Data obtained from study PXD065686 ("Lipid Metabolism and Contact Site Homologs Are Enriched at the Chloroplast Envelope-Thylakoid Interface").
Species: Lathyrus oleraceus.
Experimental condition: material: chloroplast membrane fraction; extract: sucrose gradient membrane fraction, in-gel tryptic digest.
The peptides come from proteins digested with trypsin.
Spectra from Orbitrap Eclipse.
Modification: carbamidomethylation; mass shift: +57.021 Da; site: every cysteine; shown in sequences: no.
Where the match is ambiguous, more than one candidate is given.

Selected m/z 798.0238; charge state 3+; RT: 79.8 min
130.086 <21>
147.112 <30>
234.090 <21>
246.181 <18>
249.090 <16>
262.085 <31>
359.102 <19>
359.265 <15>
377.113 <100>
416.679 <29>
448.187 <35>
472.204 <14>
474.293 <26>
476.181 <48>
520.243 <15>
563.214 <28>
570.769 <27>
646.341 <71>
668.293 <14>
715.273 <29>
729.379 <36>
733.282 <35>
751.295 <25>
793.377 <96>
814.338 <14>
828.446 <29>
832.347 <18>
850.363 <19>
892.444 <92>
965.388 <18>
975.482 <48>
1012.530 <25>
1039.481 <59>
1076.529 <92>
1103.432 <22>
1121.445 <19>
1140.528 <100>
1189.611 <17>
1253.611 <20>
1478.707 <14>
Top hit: CTDVSSTVDSSLTM(+15.99)VM(+15.99)GDDLVK (almost certain)
Modifications: oxidation on M14 and oxidation on M16 | Calculated mass: 2391.0491 Da | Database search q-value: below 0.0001 | Neutral mass: 2391.050 Da
Fragment annotation: 147.112 [y1+], 246.181 [y2+], 359.265 [y3+], 474.293 [y4+], 646.341 [y6+], 793.377 [y7+], 892.444 [y8+], 1039.481 [y9+], 520.243 [y9++], 1140.528 [y10+], 570.769 [y10++], 1253.611 [y11+], 262.085 [b2+], 377.113 [b3+], 476.181 [b4+], 563.214 [b5+], 751.295 [b7+], 850.363 [b8+], 965.388 [b9+], 130.086 [y1-NH3+], 729.379 [y7-CH4SO+], 828.446 [y8-CH4SO+], 975.482 [y9-CH4SO+], 1076.529 [y10-CH4SO+], 1189.611 [y11-CH4SO+], 1478.707 [y14-CH4SO+], 359.102 [b3-H2O+], 733.282 [b7-H2O+], 832.347 [b8-H2O+], 1121.445 [b11-H2O+], 234.090 [a2+], 448.187 [a4+], 249.090 [TM(+15.99) internal]